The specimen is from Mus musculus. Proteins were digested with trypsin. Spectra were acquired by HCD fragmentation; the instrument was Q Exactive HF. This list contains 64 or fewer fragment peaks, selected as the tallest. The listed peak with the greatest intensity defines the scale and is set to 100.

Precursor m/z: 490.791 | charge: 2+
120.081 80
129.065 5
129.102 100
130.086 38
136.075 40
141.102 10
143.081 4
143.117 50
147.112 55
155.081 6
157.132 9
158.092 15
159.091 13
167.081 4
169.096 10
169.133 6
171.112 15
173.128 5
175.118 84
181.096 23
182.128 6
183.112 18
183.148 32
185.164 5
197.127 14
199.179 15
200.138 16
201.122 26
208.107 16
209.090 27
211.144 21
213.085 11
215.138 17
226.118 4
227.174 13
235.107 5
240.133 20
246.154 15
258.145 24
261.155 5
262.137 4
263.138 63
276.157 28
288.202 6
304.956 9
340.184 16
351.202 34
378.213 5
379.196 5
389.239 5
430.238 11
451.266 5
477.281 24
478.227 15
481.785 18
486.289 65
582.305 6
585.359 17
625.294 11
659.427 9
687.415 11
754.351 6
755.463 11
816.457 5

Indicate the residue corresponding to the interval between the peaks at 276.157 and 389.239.
Gap of 113.082 observed, consistent with residue mass 113.084 for leucine or isoleucine (L/I).

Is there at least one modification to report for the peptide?
No, none.

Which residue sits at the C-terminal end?
Lysine, written K.

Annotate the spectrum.
129.102	y1-H2O
486.289	y4
147.112	y1
130.086	y1-NH3
276.157	y2
209.090	b2-NH3
477.281	b5-H2O
258.145	y2-H2O
481.785	parent-H2O^2
585.359	y5
340.184	PLE internal
208.107	b2-H2O
755.463	y7
687.415	b7-H2O
379.196	b4-NH3
816.457	b8-H2O
389.239	y3
378.213	b4-H2O
226.118	b2

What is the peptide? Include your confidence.
QPGLVPLEK (confident)

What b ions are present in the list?
b2.

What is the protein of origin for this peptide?
Nuclear pore complex protein Nup98-Nup96 (Nup98, Q6PFD9), residues 1113 to 1121.